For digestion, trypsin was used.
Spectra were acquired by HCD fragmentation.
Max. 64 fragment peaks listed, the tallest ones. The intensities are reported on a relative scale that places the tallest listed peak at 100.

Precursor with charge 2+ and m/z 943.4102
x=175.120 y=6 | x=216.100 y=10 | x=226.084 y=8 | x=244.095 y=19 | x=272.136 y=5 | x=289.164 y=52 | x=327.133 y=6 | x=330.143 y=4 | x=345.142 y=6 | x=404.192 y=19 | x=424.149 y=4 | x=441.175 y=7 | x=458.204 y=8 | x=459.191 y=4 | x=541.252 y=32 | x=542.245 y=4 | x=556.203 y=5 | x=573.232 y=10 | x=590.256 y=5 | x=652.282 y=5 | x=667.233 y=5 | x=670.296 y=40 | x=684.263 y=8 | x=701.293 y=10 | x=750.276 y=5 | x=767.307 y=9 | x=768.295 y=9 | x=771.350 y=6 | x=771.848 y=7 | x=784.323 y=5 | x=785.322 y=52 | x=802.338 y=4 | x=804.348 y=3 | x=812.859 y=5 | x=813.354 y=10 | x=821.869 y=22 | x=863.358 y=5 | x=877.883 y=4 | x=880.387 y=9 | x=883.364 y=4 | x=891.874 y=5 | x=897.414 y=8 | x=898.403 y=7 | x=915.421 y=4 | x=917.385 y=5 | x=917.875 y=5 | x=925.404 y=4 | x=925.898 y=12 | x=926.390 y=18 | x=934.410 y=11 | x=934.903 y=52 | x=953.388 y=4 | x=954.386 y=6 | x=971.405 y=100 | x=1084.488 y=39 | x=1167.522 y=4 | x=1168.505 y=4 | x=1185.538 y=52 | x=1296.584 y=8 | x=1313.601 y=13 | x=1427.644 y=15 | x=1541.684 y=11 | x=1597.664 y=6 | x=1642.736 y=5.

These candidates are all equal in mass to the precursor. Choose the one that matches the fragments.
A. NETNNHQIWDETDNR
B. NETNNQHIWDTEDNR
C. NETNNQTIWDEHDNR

Answer: C (NETNNQTIWDEHDNR). Matches among the b and y ions: 14 for A, 16 for B and 23 for C.

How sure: 99%
Annotated peaks: y1 175.120, a2 216.100, b2-H2O 226.084, b2 244.095, y2-NH3 272.136, y2 289.164, b3-H2O 327.133, internal-TNN 330.143, b3 345.142, y3 404.192, b4-H2O 441.175, internal-TNNQ 458.204, b4 459.191, y4 541.252, b5-NH3 556.203, b5 573.232, y5-H2O 652.282, y5 670.296, b6-NH3 684.263, b6 701.293, y6-H2O 767.307, y6-NH3 768.295, y12 2+ 771.350, y12 2+ isotope 771.848, b7-H2O 784.323, y6 785.322, b7 802.338, y13-H2O 2+ 812.859, y13-NH3 2+ 813.354, y13 2+ 821.869, y14-NH3 2+ 877.883, b8-H2O 897.414, b8-NH3 898.403, b8 915.421, precursor-H2O 2+ 934.410, precursor-NH3 2+ 934.903, y7-H2O 953.388, y7-NH3 954.386, y7 971.405, y8 1084.488, y9-H2O 1167.522, y9-NH3 1168.505, y9 1185.538, y10 1313.601, y11 1427.644, y12 1541.684, b13 1597.664, y13 1642.736